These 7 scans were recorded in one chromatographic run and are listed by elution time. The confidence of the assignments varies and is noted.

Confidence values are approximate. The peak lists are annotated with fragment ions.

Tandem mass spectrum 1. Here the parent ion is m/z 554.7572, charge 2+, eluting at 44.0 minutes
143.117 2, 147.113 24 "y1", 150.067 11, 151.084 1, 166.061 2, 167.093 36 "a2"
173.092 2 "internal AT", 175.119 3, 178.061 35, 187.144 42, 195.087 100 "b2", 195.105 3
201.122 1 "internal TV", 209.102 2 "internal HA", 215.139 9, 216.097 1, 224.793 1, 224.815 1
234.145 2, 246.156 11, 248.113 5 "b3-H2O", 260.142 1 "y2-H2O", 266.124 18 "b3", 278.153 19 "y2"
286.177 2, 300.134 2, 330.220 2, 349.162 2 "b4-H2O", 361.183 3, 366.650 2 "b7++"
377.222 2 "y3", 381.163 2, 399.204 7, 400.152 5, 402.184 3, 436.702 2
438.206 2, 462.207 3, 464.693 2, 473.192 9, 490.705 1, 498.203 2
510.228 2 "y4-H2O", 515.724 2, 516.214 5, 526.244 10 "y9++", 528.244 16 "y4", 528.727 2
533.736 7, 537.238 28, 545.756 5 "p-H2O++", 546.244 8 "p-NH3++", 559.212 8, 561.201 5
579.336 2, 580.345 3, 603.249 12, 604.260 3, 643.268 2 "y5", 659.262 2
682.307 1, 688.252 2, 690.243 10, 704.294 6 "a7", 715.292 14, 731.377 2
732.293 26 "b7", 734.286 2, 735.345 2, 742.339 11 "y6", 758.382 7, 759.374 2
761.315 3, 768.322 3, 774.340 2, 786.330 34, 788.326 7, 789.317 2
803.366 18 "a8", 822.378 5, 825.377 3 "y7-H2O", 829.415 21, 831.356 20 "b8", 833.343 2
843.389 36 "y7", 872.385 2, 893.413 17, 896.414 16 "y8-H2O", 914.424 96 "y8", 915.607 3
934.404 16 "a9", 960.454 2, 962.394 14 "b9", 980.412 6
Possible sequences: {"GHATVDEVMK, carrying a sodium ion in place of a proton (+21.982 Da) at an undetermined site": 0.90}

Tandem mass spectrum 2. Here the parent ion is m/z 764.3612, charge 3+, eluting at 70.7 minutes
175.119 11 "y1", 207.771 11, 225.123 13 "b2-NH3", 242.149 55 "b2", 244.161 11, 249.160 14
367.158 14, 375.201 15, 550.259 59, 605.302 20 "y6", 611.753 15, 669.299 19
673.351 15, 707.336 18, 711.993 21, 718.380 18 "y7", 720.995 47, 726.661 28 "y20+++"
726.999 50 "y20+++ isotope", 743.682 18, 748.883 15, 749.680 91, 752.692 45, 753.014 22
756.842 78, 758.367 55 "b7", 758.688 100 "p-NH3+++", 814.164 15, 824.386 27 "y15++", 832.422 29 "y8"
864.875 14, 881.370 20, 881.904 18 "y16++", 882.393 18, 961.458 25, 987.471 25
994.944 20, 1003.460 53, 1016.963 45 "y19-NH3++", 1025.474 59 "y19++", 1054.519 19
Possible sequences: {"LQSTVDNLGVQHENISAANSR, carrying a calcium ion in place of two protons (+37.947 Da) at an undetermined site": 0.40}

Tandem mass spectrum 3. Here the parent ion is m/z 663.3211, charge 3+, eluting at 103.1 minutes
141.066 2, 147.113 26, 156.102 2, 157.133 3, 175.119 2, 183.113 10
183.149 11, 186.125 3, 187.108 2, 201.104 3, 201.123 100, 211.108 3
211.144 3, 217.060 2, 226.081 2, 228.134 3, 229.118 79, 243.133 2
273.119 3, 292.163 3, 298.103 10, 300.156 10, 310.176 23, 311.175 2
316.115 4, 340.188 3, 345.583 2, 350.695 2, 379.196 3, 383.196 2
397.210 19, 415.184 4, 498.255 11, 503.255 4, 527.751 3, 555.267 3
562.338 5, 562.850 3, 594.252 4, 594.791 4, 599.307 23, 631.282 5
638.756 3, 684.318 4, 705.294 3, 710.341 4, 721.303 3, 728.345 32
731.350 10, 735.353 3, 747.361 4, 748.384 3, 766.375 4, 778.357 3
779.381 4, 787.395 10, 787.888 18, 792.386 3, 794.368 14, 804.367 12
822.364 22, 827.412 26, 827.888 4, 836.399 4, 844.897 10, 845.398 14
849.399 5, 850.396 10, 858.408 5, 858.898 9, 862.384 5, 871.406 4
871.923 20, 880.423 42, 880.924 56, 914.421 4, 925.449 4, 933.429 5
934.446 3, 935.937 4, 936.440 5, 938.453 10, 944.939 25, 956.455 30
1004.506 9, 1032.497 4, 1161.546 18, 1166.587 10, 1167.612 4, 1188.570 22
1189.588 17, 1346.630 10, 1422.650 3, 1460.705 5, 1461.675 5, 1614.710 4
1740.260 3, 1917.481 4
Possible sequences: none found

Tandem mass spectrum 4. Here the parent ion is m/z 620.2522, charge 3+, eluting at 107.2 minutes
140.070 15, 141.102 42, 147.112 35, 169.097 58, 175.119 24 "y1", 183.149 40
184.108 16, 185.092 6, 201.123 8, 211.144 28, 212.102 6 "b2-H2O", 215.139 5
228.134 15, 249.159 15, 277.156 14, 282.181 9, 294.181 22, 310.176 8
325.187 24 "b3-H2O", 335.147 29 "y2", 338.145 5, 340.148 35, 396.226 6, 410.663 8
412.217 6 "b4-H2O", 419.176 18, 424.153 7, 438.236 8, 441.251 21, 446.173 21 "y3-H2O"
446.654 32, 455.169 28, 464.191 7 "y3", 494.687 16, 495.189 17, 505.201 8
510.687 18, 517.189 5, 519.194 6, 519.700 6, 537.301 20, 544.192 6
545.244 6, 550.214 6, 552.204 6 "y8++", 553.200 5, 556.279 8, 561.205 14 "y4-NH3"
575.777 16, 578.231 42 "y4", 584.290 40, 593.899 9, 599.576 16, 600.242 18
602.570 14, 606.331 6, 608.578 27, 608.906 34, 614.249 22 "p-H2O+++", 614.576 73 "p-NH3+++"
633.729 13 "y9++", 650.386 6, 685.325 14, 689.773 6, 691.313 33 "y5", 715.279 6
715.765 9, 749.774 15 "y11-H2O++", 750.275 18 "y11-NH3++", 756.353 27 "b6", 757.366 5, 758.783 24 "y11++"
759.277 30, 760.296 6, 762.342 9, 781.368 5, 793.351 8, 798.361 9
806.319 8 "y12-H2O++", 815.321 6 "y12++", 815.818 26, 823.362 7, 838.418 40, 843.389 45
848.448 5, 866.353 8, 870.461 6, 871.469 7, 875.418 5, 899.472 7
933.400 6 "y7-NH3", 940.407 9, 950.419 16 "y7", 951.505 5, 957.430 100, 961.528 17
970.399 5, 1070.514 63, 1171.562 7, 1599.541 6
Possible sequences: {"QTLSYYDQMLNEC(+57.02)R + a calcium ion in place of two protons (+37.947 Da) (site open)": 0.90}
Organism: Bdellovibrio bacteriovorus

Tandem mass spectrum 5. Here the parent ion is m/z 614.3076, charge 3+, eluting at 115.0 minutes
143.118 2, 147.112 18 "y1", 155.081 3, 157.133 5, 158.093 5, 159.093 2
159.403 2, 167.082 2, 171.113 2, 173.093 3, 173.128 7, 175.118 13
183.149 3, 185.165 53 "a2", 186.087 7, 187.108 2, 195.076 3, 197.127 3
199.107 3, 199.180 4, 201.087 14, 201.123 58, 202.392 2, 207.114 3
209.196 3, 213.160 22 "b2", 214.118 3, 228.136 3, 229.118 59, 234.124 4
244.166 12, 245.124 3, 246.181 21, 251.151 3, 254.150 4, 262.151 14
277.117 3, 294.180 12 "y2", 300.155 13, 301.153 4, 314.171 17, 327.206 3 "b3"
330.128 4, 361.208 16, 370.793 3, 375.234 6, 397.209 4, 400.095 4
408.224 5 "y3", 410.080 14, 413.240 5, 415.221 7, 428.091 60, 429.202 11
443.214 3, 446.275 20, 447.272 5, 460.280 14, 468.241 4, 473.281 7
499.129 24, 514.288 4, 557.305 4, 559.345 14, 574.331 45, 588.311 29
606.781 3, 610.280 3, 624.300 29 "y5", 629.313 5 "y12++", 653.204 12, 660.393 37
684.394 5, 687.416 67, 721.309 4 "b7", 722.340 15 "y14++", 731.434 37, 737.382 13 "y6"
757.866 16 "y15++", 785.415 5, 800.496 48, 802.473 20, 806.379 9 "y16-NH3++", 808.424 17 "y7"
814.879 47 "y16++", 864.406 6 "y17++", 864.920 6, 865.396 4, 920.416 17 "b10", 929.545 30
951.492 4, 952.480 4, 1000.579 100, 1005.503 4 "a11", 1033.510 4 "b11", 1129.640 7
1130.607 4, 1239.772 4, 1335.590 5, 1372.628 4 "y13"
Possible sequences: {"IVNAADDAAGLAISENFK and a sodium ion in place of a proton (+21.982 Da), position not fixed by the fragments": 0.90}

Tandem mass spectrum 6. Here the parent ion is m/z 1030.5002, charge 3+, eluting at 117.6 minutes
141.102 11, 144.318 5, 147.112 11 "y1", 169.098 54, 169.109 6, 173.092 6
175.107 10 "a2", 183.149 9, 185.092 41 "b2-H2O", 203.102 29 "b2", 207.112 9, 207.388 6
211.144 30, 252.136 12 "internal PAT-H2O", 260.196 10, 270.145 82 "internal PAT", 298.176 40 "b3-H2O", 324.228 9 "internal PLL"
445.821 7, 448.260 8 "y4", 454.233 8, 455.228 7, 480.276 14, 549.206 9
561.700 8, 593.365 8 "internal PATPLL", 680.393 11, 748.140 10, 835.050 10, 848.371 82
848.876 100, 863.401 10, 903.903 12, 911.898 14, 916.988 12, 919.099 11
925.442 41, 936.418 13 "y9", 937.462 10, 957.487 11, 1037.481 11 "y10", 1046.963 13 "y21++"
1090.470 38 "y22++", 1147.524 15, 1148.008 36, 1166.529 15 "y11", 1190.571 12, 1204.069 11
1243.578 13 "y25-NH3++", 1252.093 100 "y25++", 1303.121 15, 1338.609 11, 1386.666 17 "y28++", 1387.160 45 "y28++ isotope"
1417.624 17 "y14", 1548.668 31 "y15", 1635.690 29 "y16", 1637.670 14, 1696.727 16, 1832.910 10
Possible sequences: {"TTIPATPLLSGVDSVSMGGHETSPGSC(+57.02)AVMK as its M+2 isotope": 0.90}
Mods: carbamidomethylation on C27
Bond coverage: 13 of 30
Organism: Bdellovibrio bacteriovorus

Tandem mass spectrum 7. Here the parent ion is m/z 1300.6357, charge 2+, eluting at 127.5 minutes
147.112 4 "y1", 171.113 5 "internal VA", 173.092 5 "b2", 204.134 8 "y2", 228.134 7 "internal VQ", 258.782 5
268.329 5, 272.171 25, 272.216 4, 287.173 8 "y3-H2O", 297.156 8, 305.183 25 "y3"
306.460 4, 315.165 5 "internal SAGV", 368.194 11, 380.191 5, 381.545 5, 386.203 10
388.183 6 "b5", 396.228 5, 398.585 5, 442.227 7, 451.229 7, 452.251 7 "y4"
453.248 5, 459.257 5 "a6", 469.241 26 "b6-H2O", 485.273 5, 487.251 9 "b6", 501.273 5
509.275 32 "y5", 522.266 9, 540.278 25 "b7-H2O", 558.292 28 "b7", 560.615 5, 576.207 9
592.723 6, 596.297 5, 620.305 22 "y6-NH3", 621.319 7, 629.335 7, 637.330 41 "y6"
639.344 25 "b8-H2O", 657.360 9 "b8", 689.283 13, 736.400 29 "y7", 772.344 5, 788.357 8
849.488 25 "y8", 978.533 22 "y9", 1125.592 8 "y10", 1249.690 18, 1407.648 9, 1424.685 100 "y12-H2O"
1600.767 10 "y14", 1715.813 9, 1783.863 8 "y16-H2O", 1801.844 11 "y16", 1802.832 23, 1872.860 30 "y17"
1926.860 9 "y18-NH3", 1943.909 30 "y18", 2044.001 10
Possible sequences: {"ATSAGVAVAASNGTW(+15.99)DFELVQGFTGK": 0.70}

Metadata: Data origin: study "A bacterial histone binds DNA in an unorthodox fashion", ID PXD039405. Sample details: organism: Bdellovibrio bacteriovorus; material: cells; extract: whole cell extract; method: Q Exactive, HCD, 120 min gradient. The protease used was trypsin. Precursors were fragmented using HCD.